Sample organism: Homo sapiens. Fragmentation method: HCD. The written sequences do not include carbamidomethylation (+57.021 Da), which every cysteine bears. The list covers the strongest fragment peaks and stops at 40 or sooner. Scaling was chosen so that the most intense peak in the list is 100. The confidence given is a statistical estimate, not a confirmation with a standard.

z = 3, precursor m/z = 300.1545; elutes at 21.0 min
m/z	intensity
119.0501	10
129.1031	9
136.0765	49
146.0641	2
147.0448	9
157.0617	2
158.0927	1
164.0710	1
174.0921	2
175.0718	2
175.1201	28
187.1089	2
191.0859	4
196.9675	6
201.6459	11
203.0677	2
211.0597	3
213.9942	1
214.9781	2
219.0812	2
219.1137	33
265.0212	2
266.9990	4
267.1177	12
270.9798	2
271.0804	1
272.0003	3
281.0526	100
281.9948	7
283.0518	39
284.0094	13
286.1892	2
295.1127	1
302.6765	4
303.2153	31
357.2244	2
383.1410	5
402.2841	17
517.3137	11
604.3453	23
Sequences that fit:
* YMSDVKR (confidence 0.99)
Modified residues: none
Chemical formula: C38H63N11O12S
Precursor error: +4.3 ppm
Share of listed intensity explained: 44%
Fragment matches: 136.0765 = imm(Y) | 158.0927 = y1-NH3 | 175.0718 = int. SD-CO | 175.1201 = y1 | 191.0859 = int. MS-CO | 201.6459 = y3 2+ | 203.0677 = int. SD | 219.0812 = int. MS | 267.1177 = a2 | 286.1892 = y2-NH3 | 295.1127 = b2 | 302.6765 = y5 2+ | 303.2153 = y2 | 402.2841 = y3 | 517.3137 = y4 | 604.3453 = y5